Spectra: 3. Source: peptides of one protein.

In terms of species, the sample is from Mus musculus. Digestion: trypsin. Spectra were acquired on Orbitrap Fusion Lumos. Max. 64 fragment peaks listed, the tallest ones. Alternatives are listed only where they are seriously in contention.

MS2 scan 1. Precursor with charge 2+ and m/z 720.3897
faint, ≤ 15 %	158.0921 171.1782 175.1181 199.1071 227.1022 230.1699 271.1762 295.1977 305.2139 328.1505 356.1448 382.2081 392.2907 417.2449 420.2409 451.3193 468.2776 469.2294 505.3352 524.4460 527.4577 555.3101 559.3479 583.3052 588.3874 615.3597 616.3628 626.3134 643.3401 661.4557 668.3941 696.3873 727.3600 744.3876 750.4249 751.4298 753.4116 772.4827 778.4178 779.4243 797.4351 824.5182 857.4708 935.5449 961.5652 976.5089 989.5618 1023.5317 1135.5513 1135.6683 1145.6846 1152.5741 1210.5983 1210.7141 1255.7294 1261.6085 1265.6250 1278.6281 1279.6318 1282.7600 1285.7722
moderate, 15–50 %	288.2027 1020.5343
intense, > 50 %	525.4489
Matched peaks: 175.1181 = y1, 288.2027 = y2, 417.2449 = y3, 643.3401 = y5, 744.3876 = y6, 857.4708 = y7, 1020.5343 = y8, 420.2409 = b1, 583.3052 = b2, 696.3873 = b3, 797.4351 = b4, 1023.5317 = b6, 1152.5741 = b7, 158.0921 = y1-NH3, 271.1762 = y2-NH3, 626.3134 = y5-NH3, 727.3600 = y6-NH3, 779.4243 = b4-H2O, 1135.5513 = b7-NH3, 555.3101 = a2, 668.3941 = a3, 328.1505 = internal TPE, 356.1448 = internal PEE, 469.2294 = internal PEEL, 305.2139 = intact tag
ID: [TMTpro]-N[Deamidated]YITPEELR
ID confidence: 99%
Also possible: none

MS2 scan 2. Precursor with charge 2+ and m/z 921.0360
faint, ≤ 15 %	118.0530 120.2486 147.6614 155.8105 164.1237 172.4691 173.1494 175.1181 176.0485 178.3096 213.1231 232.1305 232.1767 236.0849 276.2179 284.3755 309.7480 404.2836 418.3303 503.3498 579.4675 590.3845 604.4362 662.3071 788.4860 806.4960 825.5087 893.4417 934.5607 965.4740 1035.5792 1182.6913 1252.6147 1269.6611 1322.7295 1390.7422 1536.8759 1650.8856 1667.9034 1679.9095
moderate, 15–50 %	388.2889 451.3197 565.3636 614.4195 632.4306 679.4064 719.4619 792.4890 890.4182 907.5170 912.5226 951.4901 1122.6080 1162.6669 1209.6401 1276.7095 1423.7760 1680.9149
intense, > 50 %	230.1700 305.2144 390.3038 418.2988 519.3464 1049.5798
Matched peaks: 451.3197 = y1, 565.3636 = y2, 679.4064 = y3, 792.4890 = y4, 907.5170 = y5, 1035.5792 = y6, 1122.6080 = y7, 1209.6401 = y8, 1322.7295 = y9, 1423.7760 = y10, 418.2988 = b1, 519.3464 = b2, 632.4306 = b3, 719.4619 = b4, 806.4960 = b5, 934.5607 = b6, 1049.5798 = b7, 1162.6669 = b8, 1276.7095 = b9, 1390.7422 = b10, 614.4195 = b3-H2O, 788.4860 = b5-H2O, 390.3038 = a1, 604.4362 = a3, 912.5226 = p-NH3++, 305.2144 = intact tag
ID: [TMTpro]-ITLSSQDINNK[TMTpro]
ID confidence: 99%
Also possible: none

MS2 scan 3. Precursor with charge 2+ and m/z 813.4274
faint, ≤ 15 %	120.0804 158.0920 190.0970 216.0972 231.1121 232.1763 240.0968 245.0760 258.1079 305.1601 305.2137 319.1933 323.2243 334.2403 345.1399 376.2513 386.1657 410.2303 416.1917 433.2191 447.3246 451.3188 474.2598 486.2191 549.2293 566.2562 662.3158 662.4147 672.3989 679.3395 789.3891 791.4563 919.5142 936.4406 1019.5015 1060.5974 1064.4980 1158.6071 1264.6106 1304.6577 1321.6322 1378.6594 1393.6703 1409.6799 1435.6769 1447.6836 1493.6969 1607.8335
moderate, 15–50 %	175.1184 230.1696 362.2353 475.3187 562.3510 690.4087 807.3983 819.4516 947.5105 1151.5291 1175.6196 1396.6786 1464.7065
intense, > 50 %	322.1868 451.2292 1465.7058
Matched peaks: 175.1184 = y1, 322.1868 = y2, 451.2292 = y3, 566.2562 = y4, 679.3395 = y5, 807.3983 = y6, 936.4406 = y7, 1064.4980 = y8, 1151.5291 = y9, 1264.6106 = y10, 362.2353 = b1, 475.3187 = b2, 562.3510 = b3, 690.4087 = b4, 819.4516 = b5, 947.5105 = b6, 1060.5974 = b7, 1175.6196 = b8, 1304.6577 = b9, 158.0920 = y1-NH3, 305.1601 = y2-NH3, 433.2191 = y3-H2O, 549.2293 = y4-NH3, 662.3158 = y5-NH3, 789.3891 = y6-H2O, 672.3989 = b4-H2O, 334.2403 = a1, 447.3246 = a2, 662.4147 = a4, 791.4563 = a5, 919.5142 = a6, 216.0972 = internal SQ, 240.0968 = internal QE-H2O, 245.0760 = internal N[Deamidated]E, 258.1079 = internal QE, 345.1399 = internal SQE, 386.1657 = internal QEQ, 486.2191 = internal EQLN[Deamidated], 120.0804 = immonium F, 305.2137 = intact tag
ID: [TMTpro]-GLSQEQLN[Deamidated]EFR
ID confidence: 99%
Also possible: none

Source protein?
Alpha-actinin-3 (Actn3, O88990).

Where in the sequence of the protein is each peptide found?
ITLSSQDINNK (606-616), GLSQEQLNEFR (755-765), NYITPEELR (849-857).

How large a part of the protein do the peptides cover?
The covered part amounts to 31 of 900 residues (3%).